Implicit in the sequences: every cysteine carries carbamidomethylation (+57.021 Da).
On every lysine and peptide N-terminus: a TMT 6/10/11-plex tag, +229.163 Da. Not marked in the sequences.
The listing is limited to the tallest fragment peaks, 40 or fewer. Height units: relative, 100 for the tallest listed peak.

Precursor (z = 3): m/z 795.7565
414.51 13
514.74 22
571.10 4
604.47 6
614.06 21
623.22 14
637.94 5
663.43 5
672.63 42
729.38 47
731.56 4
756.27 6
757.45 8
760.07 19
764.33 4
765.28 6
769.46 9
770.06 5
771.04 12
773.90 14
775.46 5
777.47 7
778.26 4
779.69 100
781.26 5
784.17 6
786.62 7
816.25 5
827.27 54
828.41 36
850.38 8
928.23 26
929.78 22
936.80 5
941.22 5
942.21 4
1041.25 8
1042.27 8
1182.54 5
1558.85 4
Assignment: IVEGQGQSSEVITPPEEISR selected as M+1 (good)
Modified residues: only the fixed ones; Calculated monoisotopic mass: 2383.2434 Da; Matched intensity: 70%; Cleavages seen: 8 of 19; Order not fixed by the main ion series: I1-E3, G4-Q5, Q7-S8, S9-E10, P14-R20
Identified fragments:
- 414.51: y7^2+
- 514.74: b8^2+
- 571.10: b3
- 614.06: b10-18^2+ or b10-17^2+
- 623.22: b10^2+
- 663.43: b11-18^2+
- 672.63: b11^2+
- 729.38: b12^2+
- 756.27: b5
- 777.47: y14-18^2+
- 779.69: b13^2+
- 786.62: y14^2+
- 827.27: y7
- 828.41: y7 M+1
- 928.23: y8
- 1041.25: y9

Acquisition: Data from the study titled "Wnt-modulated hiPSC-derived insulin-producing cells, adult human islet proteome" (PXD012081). The sample is from Homo sapiens. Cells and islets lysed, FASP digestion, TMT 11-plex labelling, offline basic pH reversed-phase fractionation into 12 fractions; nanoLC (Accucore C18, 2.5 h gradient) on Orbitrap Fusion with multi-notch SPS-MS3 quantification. Sample conditions: run type: fraction series; material: hiPSC-derived pancreatic endocrine cells and adult pancreatic islets (mixed in TMT pool); extract: basic pH reversed-phase peptide fraction. Peptides were produced with trypsin as the protease. The instrument was Orbitrap Fusion, and the fragmentation method was CID. The fragment scans are low resolution (about ±0.5 m/z).